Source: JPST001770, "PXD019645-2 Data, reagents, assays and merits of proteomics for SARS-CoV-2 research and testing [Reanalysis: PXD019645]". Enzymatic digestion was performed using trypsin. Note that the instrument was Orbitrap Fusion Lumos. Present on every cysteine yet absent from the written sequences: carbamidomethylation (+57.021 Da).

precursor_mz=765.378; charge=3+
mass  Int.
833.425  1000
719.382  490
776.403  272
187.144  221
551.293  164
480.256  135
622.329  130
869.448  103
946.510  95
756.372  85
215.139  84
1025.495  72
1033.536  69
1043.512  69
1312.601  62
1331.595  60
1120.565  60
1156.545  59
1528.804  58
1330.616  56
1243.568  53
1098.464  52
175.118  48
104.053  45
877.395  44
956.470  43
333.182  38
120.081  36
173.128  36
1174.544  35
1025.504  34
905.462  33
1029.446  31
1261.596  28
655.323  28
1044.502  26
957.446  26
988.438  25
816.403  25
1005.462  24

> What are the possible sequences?
TLEQFHLSSMSSLGGPAAFSAR
Chance of being right: 99%

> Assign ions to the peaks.
104.05: imm M
120.08: imm F
175.12: y1
187.14: a2
215.14: b2
333.18: y3
480.26: y4
551.29: y5
622.33: y6
719.38: y7
756.37: b6
776.40: y8
816.40: y9-NH3
833.43: y9
869.45: b7
946.51: y10
956.47: b8
1025.50: b9-H2O
1033.54: y11
1043.51: b9
1120.57: y12
1156.55: b10-H2O
1174.54: b10
1243.57: b11-H2O
1261.60: b11
1330.62: b12-H2O
1331.60: b12-NH3

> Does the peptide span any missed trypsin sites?
Zero missed sites.

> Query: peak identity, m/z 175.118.
The annotation at m/z 175.118 is y1, which stands for the last residue (R), charge 1+.